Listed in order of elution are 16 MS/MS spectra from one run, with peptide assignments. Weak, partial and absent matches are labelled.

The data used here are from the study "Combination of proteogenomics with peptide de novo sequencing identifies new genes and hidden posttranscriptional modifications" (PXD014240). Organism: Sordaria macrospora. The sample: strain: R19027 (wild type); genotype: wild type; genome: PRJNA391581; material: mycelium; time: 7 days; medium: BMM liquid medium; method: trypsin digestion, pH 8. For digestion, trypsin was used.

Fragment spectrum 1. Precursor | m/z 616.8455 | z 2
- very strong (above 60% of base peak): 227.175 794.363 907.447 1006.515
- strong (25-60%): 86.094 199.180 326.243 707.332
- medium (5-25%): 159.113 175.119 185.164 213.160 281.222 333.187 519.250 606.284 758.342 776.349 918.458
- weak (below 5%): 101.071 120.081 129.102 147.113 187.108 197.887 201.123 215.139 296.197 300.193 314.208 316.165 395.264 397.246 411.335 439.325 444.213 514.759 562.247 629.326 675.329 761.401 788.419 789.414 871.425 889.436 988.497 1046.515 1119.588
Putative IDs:
1) ILVLSTSGESAR (very high, 99%)
Annotated peaks: y1 175.119, internal-LV-CO 185.164, a2 199.180, internal-LS 201.123, internal-LV 213.160, b2 227.175, internal-VLS 300.193, y3-NH3 316.165, b3 326.243, y3 333.187, a4 411.335, b4 439.325, y5 519.250, y6 606.284, y7 707.332, y8-H2O 776.349, y8 794.363, y9-H2O 889.436, y9 907.447, y10-H2O 988.497, y10 1006.515

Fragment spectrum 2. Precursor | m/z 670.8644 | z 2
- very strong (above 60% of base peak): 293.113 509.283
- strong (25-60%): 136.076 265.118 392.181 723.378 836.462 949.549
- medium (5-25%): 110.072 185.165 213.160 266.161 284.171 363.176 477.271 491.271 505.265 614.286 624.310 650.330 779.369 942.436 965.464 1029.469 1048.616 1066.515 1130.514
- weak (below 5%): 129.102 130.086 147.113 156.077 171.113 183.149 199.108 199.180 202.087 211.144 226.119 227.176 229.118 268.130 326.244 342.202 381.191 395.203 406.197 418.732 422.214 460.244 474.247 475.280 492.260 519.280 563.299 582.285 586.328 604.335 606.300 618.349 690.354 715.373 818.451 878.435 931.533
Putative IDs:
1) YEVILVDPQHK (very high, 99%)
Annotated peaks: H immonium 110.072, y1-H2O 129.102, y1-NH3 130.086, Y immonium 136.076, y1 147.113, internal-VI-CO 185.165, internal-IL-CO 199.180, internal-VI 213.160, internal-PQ 226.119, internal-IL 227.176, internal-EV 229.118, a2 265.118, y2-H2O 266.161, y2 284.171, b2 293.113, internal-VIL 326.244, internal-EVI 342.202, internal-PQH 363.176, b3 392.181, y3-NH3 395.203, y7 2+ 418.732, y8 2+ 475.280, a4 477.271, y4-H2O 491.271, y4-NH3 492.260, b4 505.265, y4 509.283, y5-H2O 606.300, b5 618.349, y5 624.310, y6 723.378, y7-H2O 818.451, y7 836.462, y8-H2O 931.533, y8 949.549, y9 1048.616

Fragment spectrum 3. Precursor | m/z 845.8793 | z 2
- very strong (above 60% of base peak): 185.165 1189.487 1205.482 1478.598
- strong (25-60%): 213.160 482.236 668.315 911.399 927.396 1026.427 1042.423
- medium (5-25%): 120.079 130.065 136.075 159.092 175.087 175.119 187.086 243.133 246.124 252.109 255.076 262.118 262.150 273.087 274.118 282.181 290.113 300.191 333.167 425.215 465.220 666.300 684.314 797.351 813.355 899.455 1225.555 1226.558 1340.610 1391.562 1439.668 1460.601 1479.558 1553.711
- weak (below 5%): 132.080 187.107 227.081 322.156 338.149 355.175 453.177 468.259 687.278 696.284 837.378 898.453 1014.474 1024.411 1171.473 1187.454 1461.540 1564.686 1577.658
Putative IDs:
1) LVSWYDNEW(ox)GYSR (moderate, 65%)
Annotated peaks: Y immonium 136.075, W immonium 159.092, y1 175.119, a2 185.165, internal-VS 187.107, b2 213.160, internal-SW-CO 246.124, y2 262.150, internal-SW 274.118, b3-H2O 282.181, b3 300.191, y3 425.215, b4-H2O 468.259, y4 482.236, y5-H2O 666.300, y5 684.314, y10-H2O 2+ 687.278, y10 2+ 696.284, y6 813.355, y7 927.396, y8-H2O 1024.411, y8 1042.423, y9 1205.482, y10 1391.562, y11-H2O 1460.601, y11 1478.598, y12 1577.658

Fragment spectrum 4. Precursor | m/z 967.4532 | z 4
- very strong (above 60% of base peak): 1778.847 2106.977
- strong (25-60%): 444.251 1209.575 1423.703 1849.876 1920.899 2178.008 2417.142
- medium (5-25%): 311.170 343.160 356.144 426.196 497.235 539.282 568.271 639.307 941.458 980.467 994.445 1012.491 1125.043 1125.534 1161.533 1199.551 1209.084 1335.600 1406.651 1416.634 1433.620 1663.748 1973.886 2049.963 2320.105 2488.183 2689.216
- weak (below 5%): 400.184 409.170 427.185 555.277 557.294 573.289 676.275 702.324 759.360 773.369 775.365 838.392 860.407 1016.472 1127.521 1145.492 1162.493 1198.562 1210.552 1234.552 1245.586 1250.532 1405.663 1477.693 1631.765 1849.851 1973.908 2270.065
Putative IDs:
1) DNLTLW(diox)TSSEAEAPAAAGEAAPEEPKADAPAAEEPKAE (high, 90%)
Annotated peaks: internal-APAA 311.170, b3 343.160, internal-PEE 356.144, b4-H2O 426.196, b4-NH3 427.185, y4 444.251, internal-PAAAGE 497.235, b5-H2O 539.282, y5-H2O 555.277, b5 557.294, y5 573.289, y6 702.324, y7 773.369, b6 775.365, y9 941.458, y10 1012.491, y20-H2O 2+ 1016.472, y23 2+ 1125.043, y23 2+ isotope 1125.534, y11 1127.521, b10-NH3 1162.493, y12 1198.562, y25 2+ 1209.084, y14 1423.703, b13-NH3 1433.620, y17 1778.847, y18 1849.876, y19 1920.899, y20 2049.963, y21 2106.977, y22 2178.008, y24 2320.105, y25 2417.142, y26 2488.183

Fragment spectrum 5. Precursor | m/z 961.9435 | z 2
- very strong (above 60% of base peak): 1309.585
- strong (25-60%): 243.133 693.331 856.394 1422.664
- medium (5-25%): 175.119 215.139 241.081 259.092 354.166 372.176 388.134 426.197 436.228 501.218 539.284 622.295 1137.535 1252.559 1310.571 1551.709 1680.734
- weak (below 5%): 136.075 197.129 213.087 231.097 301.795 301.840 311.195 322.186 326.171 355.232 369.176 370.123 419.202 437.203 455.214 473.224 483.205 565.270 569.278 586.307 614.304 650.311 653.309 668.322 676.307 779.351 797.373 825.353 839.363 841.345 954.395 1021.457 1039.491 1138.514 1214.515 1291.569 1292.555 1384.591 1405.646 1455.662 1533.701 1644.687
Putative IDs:
1) IEEELGDN(-nh3)AIYAGENFR (moderate, 70%)
Annotated peaks: Y immonium 136.075, y1 175.119, a2 215.139, internal-EE-CO 231.097, internal-EE-H2O 241.081, b2 243.133, internal-EE 259.092, y2 322.186, b3-H2O 354.166, internal-EEE-H2O 370.123, b3 372.176, internal-EEE 388.134, y3-NH3 419.202, y3 436.228, a4 473.224, b4-H2O 483.205, b4 501.218, y4 565.270, y10 2+ 569.278, a5 586.307, b5 614.304, y5 622.295, b6-H2O 653.309, y6-NH3 676.307, y6 693.331, y7-NH3 839.363, y7 856.394, b9 954.395, y10 1137.535, y11 1252.559, y12-H2O 1291.569, y12-NH3 1292.555, y12 1309.585, y13-NH3 1405.646, y13 1422.664, y14-H2O 1533.701, y14 1551.709, y15 1680.734

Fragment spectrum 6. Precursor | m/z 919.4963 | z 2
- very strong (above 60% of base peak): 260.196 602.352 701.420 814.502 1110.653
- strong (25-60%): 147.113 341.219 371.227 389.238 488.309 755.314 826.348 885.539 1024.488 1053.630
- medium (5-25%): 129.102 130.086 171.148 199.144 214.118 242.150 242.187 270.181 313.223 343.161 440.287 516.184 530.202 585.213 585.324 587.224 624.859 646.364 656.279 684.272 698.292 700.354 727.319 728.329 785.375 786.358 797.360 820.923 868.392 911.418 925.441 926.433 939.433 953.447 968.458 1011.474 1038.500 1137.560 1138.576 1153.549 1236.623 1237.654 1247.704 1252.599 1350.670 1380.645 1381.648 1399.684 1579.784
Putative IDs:
1) VVAAVC(triox)HGPAALVNVELK (high, 90%)
Annotated peaks: y1-H2O 129.102, y1-NH3 130.086, y1 147.113, a2 171.148, b2 199.144, internal-VN 214.118, internal-VAA 242.150, a3 242.187, y2 260.196, b3 270.181, a4 313.223, b4 341.219, internal-NVE 343.161, y3-H2O 371.227, y3 389.238, b5 440.287, y4 488.309, y5-NH3 585.324, y5 602.352, y6 701.420, y7 814.502, y8 885.539, b10 953.447, b11 1024.488, y10 1053.630, y11 1110.653, b12 1137.560, y12 1247.704, b14 1350.670

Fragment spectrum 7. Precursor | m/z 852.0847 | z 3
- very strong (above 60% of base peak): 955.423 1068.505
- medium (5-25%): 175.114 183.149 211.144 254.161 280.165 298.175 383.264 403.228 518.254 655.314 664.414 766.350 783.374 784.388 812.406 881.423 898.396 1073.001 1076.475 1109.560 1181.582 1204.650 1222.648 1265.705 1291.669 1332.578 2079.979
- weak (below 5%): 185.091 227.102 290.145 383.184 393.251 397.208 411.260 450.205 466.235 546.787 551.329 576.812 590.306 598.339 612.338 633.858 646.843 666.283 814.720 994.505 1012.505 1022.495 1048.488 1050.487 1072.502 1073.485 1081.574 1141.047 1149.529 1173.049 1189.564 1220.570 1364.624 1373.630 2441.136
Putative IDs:
1) LPSIPRPNM(ox)SIC(triox)ILGDQHDIDR (high, 90%)
Annotated peaks: a2 183.149, internal-PS 185.091, b2 211.144, internal-PR 254.161, b3-H2O 280.165, y2 290.145, b3 298.175, y6-H2O 2+ 383.184, a4 383.264, b4-H2O 393.251, y3 403.228, b4 411.260, y4 518.254, b10-NH3 2+ 546.787, internal-PSIPR 551.329, y5 655.314, b6 664.414, y6-NH3 766.350, y6 783.374, y7 898.396, y8 955.423, y9-H2O 1050.487, y9 1068.505, y18 2+ 1072.502, a10 1081.574, b10 1109.560, y10 1181.582, b11-H2O 1204.650, b11 1222.648, y11 1332.578, b12 1373.630, y18-CH4SO 2079.979, y21 2441.136

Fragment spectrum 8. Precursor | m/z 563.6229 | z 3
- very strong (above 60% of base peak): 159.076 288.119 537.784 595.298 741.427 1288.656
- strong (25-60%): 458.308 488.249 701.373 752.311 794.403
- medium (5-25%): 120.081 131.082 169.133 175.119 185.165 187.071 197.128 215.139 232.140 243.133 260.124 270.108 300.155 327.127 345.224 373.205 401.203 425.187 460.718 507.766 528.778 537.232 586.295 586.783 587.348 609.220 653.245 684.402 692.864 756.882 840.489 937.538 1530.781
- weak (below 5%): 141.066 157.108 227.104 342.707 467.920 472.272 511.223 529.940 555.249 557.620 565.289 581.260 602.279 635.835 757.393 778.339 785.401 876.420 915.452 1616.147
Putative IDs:
1) TGEIVDVPVGPELLGR with a calcium ion in place of two protons (+37.947 Da) (unlocalised) (high, 90%)
Annotated peaks: a2 131.082, b2-H2O 141.066, y1-H2O 157.108, b2 159.076, internal-VP-CO 169.133, y1 175.119, internal-GE 187.071, internal-VP 197.128, internal-EI-CO 215.139, internal-PE 227.104, y2 232.140, internal-EI 243.133, a3 260.124, b3-H2O 270.108, b3 288.119, internal-GEI 300.155, y6 2+ 342.707, y3 345.224, a4 373.205, b4 401.203, y4 458.308, y13 3+ 467.920, y15 3+ 529.940, precursor-H2O 3+ 557.620, y11-H2O 2+ 586.295, y11-NH3 2+ 586.783, y5 587.348, y11 2+ 595.298, b6 653.245, y6 684.402, y13-NH3 2+ 692.864, y13 2+ 701.373, y7 741.427, b7 752.311, y15-H2O 2+ 785.401, y15 2+ 794.403, y8 840.489, y9 937.538, y12 1288.656, y14 1530.781

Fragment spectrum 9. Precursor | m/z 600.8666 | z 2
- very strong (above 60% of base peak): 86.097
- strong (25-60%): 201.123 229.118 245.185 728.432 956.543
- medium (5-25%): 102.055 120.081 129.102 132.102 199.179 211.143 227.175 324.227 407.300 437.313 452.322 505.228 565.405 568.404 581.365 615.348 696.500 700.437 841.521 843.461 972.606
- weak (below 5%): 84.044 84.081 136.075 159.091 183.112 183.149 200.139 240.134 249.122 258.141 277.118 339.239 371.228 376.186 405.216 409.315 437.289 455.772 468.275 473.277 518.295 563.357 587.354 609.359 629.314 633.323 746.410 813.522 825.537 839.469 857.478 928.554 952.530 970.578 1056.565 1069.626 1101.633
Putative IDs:
1) VEFEKPLILL (very high, 99%)
Annotated peaks: E-H2O immonium 84.044, K-NH3 immonium 84.081, L/I immonium 86.097, E immonium 102.055, F immonium 120.081, y1 132.102, internal-PL-CO 183.149, a2 201.123, internal-PL 211.143, y2-H2O 227.175, b2 229.118, y2 245.185, internal-EF-CO 249.122, internal-EF 277.118, internal-PLI 324.227, internal-KPL 339.239, b3 376.186, internal-PLIL 437.313, internal-KPLI 452.322, b4 505.228, y5 568.404, b5 633.323, y6 696.500, y7 825.537, b7 843.461, a8 928.554, b8 956.543, y8 972.606, b9 1069.626

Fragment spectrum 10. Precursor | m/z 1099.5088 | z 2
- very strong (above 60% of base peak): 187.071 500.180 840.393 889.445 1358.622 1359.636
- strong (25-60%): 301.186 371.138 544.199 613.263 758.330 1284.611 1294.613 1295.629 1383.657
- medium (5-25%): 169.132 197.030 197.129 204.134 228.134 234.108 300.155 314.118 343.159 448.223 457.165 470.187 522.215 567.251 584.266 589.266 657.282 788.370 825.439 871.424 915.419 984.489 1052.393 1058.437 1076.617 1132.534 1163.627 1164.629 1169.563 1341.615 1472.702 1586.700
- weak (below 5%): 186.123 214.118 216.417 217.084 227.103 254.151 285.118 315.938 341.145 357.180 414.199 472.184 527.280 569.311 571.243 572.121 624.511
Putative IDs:
1) C(pyrocam)GLGELNLPENEPGSSIM(ox)PGK (moderate, 70%)
Annotated peaks: y2-H2O 186.123, internal-GE 187.071, y2 204.134, internal-PE 227.103, internal-LN 228.134, internal-LGE 300.155, y3 301.186, b3 314.118, internal-PEN 341.145, b4 371.138, internal-GELN 414.199, y4 448.223, internal-PENE 470.187, a5 472.184, b5 500.180, internal-PGSSIM(ox) 589.266, b6 613.263, b8 840.393, y9-H2O 871.424, y9 889.445, y11 1132.534, y13 1358.622, y13 isotope 1359.636

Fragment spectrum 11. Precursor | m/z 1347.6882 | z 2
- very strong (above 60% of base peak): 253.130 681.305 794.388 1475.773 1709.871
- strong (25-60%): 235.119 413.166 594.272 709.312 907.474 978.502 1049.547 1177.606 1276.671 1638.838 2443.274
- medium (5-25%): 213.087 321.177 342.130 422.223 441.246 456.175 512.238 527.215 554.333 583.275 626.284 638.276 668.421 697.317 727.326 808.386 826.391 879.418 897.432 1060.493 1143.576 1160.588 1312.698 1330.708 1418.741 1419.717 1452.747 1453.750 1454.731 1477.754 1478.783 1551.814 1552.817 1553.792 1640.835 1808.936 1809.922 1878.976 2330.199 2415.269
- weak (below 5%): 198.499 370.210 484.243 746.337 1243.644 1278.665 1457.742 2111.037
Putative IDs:
1) TTGIVLDSGDGVTHVVPIYEGFALPH (low, 40%)
Annotated peaks: y2-H2O 235.119, y2 253.130, y10 1143.576, b15 1452.747, b15 isotope 1453.750, y13 1478.783, b16 1551.814, b16 isotope 1552.817, b21 2111.037

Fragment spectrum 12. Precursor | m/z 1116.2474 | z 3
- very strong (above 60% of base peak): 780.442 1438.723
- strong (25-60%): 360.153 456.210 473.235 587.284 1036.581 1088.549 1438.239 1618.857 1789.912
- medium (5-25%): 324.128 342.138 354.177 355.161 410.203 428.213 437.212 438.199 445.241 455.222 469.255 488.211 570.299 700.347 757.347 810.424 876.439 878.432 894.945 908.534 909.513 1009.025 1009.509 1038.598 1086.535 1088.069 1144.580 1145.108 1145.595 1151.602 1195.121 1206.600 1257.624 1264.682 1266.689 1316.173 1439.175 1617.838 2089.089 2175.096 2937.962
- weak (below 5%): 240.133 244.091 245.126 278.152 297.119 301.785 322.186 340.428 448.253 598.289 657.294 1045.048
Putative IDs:
1) GTSNLPFDQVISANIGNPQ(deam)QLDQKPITFFR (low, 45%)
2) GTSNLPFDQVISANIGNPQQ(deam)LDQKPITFFR (low, 45%)
Annotated peaks, taking the likeliest candidate: internal-DQ 244.091, internal-PF 245.126, y2 322.186, b4-H2O 342.138, internal-PQ(deam)Q 355.161, b4 360.153, a5 445.241, b5-H2O 455.222, b5-NH3 456.210, y3 469.255, b5 473.235, internal-PFDQ 488.211, b6 570.299, internal-PFDQV 587.284, y6 780.442, y7 908.534, y17 2+ 1009.025, y8 1036.581, y19 2+ 1088.069, y9 1151.602, y10 1264.682, y13 1618.857, y15 1789.912, y19 2175.096

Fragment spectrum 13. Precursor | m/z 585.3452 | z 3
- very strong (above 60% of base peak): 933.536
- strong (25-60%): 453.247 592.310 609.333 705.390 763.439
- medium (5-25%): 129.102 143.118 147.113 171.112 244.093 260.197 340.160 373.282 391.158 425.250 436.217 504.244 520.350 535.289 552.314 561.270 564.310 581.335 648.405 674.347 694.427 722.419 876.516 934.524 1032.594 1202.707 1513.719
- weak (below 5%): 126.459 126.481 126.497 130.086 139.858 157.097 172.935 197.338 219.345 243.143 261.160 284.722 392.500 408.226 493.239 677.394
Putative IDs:
1) PAGNIVGLVGIDQFLLK (very high, 99%)
Annotated peaks: y1-H2O 129.102, y1-NH3 130.086, internal-GL-CO 143.118, y1 147.113, internal-VG 157.097, internal-GL 171.112, internal-DQ 244.093, y2 260.197, internal-FL 261.160, b4 340.160, y3 373.282, internal-DQF 391.158, a5 425.250, b5-NH3 436.217, b5 453.247, internal-IDQF 504.244, y4 520.350, b6-NH3 535.289, b6 552.314, b7-NH3 592.310, b7 609.333, y5 648.405, a8 694.427, b8-NH3 705.390, b8 722.419, y6 763.439, y7 876.516, y8 933.536, y9 1032.594, y11 1202.707

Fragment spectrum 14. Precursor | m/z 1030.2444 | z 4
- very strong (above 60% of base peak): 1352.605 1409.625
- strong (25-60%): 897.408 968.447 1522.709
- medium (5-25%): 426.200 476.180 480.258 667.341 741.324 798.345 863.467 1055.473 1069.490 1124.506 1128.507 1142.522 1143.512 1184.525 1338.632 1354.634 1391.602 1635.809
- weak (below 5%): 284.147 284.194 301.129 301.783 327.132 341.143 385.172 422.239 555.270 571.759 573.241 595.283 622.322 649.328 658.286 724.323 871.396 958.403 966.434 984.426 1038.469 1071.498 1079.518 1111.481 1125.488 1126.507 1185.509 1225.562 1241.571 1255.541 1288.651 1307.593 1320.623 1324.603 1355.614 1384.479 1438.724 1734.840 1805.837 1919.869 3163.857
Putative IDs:
1) MQTDPPAGVSASPVPDNVM(ox)TWNAVIIGPADTPFEDGTFR selected as M+1 (moderate, 80%)
2) MQTDPPAGVSASPVPDNVMTW(ox)NAVIIGPADTPFEDGTFR selected as M+1 (very low, 20%)
Annotated peaks, taking the likeliest candidate: internal-AVI 284.194, internal-WN 301.129, internal-PDN 327.132, internal-GPAD 341.143, internal-PADT 385.172, internal-PPAGV 422.239, internal-VPDN 426.200, b4 476.180, y4 480.258, b5 573.241, y5 595.283, internal-PVPDNV 622.322, y6 724.323, b7 741.324, b8 798.345, y7 871.396, b9 897.408, b10-H2O 966.434, y8 968.447, b10 984.426, b11-NH3 1038.469, b11 1055.473, y9 1069.490, b12-H2O 1124.506, b12-NH3 1125.488, b12 1142.522, y10 1184.525, y11 1255.541, b14-H2O 1320.623, b14 1338.632, y12 1352.605, y13-H2O 1391.602, y13 1409.625, y14 1522.709, y15 1635.809, y16 1734.840

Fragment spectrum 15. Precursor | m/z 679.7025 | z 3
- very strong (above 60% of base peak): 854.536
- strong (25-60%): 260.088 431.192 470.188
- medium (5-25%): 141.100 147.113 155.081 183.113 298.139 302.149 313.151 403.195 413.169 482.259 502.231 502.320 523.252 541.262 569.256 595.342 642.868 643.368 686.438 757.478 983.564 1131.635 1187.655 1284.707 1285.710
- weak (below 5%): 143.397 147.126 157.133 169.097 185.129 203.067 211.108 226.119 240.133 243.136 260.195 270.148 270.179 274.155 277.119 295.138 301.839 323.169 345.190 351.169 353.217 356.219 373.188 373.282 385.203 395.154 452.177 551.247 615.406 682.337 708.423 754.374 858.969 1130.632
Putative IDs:
1) (pyro)-EVSDGVIAPGFEPAAIEILK (moderate, 75%)
Annotated peaks: internal-AP-CO 141.100, y1 147.113, internal-PG 155.081, internal-IA-CO 157.133, internal-AP 169.097, a2 183.113, internal-IA 185.129, internal-SD 203.067, b2 211.108, internal-APG 226.119, internal-PAA 240.133, internal-IE 243.136, internal-SDG 260.088, y2 260.195, a3 270.148, internal-GVI 270.179, internal-FE 277.119, b3 298.139, internal-PGF 302.149, internal-PAAI 353.217, internal-IEI 356.219, internal-APGF 373.188, y3 373.282, b4-H2O 395.154, b4 413.169, internal-PGFE 431.192, b5-H2O 452.177, b5 470.188, internal-PAAIE 482.259, y4 502.320, a6 541.262, b6-H2O 551.247, b6 569.256, internal-PAAIEI 595.342, y5 615.406, y12 2+ 642.868, b7 682.337, y6 686.438, y7 757.478, y8 854.536, y9 983.564, y10 1130.632, y11 1187.655, y12 1284.707, y12 isotope 1285.710

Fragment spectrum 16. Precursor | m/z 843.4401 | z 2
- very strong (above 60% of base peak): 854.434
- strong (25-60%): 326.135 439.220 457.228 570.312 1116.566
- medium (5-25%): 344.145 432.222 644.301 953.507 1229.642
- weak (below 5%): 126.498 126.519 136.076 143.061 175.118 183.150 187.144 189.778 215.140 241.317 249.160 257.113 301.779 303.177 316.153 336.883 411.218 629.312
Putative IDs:
1) (fo)-LDSLIYVPLPDEAGR (high, 90%)
Annotated peaks: Y immonium 136.076, y1 175.118, b2 257.113, y3 303.177, a3 316.153, b3-H2O 326.135, b3 344.145, y4 432.222, b4-H2O 439.220, b4 457.228, b5 570.312, y6 644.301, y8 854.434, y9 953.507, y10 1116.566, y11 1229.642